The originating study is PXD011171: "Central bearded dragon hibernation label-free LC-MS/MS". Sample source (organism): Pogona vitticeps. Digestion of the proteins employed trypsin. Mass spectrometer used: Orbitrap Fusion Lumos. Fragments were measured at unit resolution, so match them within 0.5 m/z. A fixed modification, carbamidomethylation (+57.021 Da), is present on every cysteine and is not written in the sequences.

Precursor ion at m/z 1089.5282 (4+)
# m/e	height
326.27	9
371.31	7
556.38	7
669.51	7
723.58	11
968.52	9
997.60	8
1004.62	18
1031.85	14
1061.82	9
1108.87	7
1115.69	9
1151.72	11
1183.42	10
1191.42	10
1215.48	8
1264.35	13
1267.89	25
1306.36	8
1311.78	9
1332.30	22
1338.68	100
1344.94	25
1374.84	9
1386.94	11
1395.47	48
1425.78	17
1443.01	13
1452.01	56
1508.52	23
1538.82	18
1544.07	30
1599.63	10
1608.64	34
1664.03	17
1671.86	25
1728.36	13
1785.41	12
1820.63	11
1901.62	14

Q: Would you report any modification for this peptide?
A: No, there is none to report.

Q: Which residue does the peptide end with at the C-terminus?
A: It is arginine (R).

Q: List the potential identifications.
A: NTQPICANLQEAILTCYNENKNQVLNCSELVKEYQR
Confidence in the match: 99%
Alternatives: none found

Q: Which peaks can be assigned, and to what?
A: 1452.01 (y23++), 1395.47 (y22++), 1608.64 (y26++), 1544.07 (y25++), 1344.94 (y21++), 1508.52 (y24++), 1538.82 (y12+), 1004.62 (y16++), 1425.78 (y11+), 1901.62 (y31++), 1443.01 (y23-H2O++), 1151.72 (y9+), 723.58 (y5+), 1183.42 (y19++), 1599.63 (y26-H2O++), 1311.78 (y10+), 1115.69 (y27+++), 326.27 (b3-H2O+), 1061.82 (y17++), 968.52 (y23+++), 1108.87 (b19-H2O++)

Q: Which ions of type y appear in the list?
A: y5, y9, y10, y11, y12, y16, y17, y19, y21, y22, y23, y24, y25, y26, y27 and y31.

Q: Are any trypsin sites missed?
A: 2 missed: after K21 and K32.

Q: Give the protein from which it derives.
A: MICOS complex subunit MIC25 isoform X1 (CHCHD6, A0ABM5FJR5), residues 249 to 284.